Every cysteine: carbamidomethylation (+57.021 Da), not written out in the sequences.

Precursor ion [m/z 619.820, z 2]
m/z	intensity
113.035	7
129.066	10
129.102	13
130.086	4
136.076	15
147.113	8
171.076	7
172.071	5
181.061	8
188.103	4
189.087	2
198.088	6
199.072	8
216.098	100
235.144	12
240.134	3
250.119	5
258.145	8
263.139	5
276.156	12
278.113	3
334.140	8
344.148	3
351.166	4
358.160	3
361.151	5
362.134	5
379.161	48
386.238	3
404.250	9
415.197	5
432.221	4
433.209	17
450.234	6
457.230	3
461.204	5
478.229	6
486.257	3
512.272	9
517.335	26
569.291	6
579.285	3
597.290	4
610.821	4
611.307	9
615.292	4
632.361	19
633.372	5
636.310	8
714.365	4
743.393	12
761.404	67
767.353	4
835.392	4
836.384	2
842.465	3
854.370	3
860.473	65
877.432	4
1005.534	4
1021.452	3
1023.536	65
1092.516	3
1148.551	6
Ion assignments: 147.113 -> y1 +K, 276.156 -> y2 +E, 404.250 -> y3 +K, 517.335 -> y4 +L, 632.361 -> y5 +N(deam), 761.404 -> y6 +E, 860.473 -> y7 +V, 1023.536 -> y8 +Y, 512.272 -> y8++, 569.291 -> y9++ +N, 216.098 -> b2 +TN, 379.161 -> b3 +Y, 478.229 -> b4 +V, 1092.516 -> b9, 129.102 -> y1-H2O, 130.086 -> y1-NH3, 258.145 -> y2-H2O, 386.238 -> y3-H2O, 743.393 -> y6-H2O, 842.465 -> y7-H2O, 1005.534 -> y8-H2O, 198.088 -> b2-H2O, 199.072 -> b2-NH3, 361.151 -> b3-H2O, 362.134 -> b3-NH3, 461.204 -> b4-NH3, 188.103 -> a2, 351.166 -> a3, 450.234 -> a4, 611.307 -> p-NH3++, 235.144 -> internal YV-CO, 250.119 -> internal NY-CO, 263.139 -> internal YV, 278.113 -> internal NY, 344.148 -> internal VEN(deam), 358.160 -> internal EN(deam)L, 457.230 -> internal VEN(deam)L, 486.257 -> internal EN(deam)LK, 136.076 -> imm. Y
Putative peptide: TNYVEN(deam)LKEK - 99%
Measured neutral mass: 1237.625 Da; Stretches of unproven order: none

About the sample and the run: Derived from Homo sapiens. Digest: trypsin. Method used for fragmentation: HCD.